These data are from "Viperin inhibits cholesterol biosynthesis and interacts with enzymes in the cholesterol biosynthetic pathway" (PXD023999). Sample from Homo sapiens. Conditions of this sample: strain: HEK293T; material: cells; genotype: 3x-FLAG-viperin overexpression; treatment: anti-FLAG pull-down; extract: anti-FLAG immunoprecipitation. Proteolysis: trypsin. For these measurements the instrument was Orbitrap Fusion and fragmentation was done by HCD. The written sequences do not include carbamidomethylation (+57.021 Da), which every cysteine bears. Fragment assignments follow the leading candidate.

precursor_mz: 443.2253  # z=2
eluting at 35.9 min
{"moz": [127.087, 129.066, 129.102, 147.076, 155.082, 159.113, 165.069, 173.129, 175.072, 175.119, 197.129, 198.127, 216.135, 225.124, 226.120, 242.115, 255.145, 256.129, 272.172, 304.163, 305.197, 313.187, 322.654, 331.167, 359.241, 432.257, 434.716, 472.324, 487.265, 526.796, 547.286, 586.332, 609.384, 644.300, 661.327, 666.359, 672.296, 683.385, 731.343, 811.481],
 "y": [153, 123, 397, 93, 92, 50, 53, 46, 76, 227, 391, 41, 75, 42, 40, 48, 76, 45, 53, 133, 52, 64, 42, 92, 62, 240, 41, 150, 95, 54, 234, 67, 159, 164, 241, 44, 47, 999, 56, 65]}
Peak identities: 175.119 -> y1; 304.163 -> y2; 432.257 -> y3; 547.286 -> y4; 661.327 -> y5; 331.167 -> y5²⁺; 225.124 -> b2; 644.300 -> y5-NH3; 322.654 -> y5-NH3²⁺; 197.129 -> a2; 434.716 -> prec-NH3²⁺
Putative IDs:
1) [Gln->pyro-Glu]-QINDKER - almost certain
Chemical formula: C36H60N12O14
Bond coverage: 5 of 6
Order taken from the database: Q1-I2